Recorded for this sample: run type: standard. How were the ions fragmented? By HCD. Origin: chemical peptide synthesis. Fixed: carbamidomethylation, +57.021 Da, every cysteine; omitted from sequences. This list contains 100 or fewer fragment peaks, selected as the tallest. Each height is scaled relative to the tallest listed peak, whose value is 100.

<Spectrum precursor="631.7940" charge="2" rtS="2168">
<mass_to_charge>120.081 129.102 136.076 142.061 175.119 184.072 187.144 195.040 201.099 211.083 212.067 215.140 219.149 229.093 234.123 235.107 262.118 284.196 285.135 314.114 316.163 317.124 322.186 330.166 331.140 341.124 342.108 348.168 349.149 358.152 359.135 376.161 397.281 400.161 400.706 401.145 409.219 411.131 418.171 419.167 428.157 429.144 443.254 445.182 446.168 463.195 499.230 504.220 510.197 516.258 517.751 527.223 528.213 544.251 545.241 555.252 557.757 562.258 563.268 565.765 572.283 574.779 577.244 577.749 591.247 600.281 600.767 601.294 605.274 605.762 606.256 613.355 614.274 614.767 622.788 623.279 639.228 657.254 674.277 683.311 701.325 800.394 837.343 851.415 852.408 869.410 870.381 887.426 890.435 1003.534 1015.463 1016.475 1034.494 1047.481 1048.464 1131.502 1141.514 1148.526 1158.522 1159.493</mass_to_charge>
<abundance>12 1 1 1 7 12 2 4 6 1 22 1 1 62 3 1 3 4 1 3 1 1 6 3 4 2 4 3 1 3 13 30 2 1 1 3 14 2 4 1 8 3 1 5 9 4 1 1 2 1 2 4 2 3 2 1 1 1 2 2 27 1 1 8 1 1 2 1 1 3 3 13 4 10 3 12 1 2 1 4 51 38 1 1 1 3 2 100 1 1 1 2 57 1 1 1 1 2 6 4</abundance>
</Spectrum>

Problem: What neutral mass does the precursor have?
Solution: M = (m/z − 1.00728) × 2 = 1261.573 Da.

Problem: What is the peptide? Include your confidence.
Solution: NNFSVEYSFR
How sure: 0.99
Other contenders: none found

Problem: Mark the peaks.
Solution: 175.119 y1; 322.186 y2; 409.219 y3; 572.283 y4; 701.325 y5; 800.394 y6; 887.426 y7; 1034.494 y8; 517.751 y8^2; 229.093 b2; 376.161 b3; 463.195 b4; 562.258 b5; 555.252 y4-NH3; 683.311 y5-H2O; 869.410 y7-H2O; 1016.475 y8-H2O; 1131.502 y9-NH3; 565.765 y9-H2O^2; 211.083 b2-H2O; 212.067 b2-NH3; 358.152 b3-H2O; 359.135 b3-NH3; 445.182 b4-H2O; 446.168 b4-NH3; 544.251 b5-H2O; 545.241 b5-NH3; 674.277 b6-NH3; 837.343 b7-NH3; 201.099 a2; 348.168 a3; 622.788 p-H2O^2; 623.279 p-NH3^2; 234.123 int(NF-CO); 235.107 int(FS); 262.118 int(NF); 331.140 int(NFS-H2O); 349.149 int(NFS); 120.081 Imm-F; 136.076 Imm-Y

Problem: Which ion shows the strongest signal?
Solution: You are looking at y7 at m/z 887.426, which corresponds to the last 7 residues (SVEYSFR), charge 1+.

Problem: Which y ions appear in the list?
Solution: y1, y2, y3, y4, y5, y6, y7 and y8.